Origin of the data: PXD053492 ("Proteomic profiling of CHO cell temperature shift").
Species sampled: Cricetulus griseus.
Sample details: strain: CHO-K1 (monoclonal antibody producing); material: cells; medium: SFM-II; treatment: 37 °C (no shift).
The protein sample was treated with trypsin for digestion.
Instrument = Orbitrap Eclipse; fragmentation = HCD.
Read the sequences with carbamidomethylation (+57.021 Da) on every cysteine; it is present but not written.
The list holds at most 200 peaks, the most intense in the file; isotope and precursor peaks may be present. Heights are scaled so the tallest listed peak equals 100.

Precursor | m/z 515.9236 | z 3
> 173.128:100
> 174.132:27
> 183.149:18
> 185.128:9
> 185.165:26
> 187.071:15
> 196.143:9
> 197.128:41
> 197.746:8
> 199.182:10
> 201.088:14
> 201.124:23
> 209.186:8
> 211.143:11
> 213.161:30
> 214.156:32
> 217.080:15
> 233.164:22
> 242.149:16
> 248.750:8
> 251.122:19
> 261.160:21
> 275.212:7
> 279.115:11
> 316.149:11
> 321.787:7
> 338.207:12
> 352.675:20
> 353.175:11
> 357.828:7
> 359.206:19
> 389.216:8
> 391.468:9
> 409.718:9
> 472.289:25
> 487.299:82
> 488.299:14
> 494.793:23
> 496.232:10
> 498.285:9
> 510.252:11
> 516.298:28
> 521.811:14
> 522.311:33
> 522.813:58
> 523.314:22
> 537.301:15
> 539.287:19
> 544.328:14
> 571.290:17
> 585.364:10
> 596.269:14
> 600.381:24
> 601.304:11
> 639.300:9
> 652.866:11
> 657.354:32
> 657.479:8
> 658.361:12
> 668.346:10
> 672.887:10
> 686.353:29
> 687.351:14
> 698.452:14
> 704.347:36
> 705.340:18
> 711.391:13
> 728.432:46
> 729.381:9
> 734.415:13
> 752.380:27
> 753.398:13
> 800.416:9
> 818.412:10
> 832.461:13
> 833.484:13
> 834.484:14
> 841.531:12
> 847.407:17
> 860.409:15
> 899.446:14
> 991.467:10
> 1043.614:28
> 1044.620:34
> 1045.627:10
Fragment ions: y5 at 601.304; y6 +Q at 729.381; y7 +M at 860.409; y8 +M at 991.467; y8^2+ at 496.232; y10^2+ +AE at 596.269; b2 +QL at 242.149; b6 at 686.353; b3-17 at 338.207; b5-18 at 537.301; b6-18 at 668.346; a2 at 214.156; a6 at 658.361; p-17^3+ at 510.252; b6 isotope at 687.351
Best candidate: QLLAEMMQSHMVK (high, 90%)
Mods: none
Theoretical neutral mass: 1544.7513 Da
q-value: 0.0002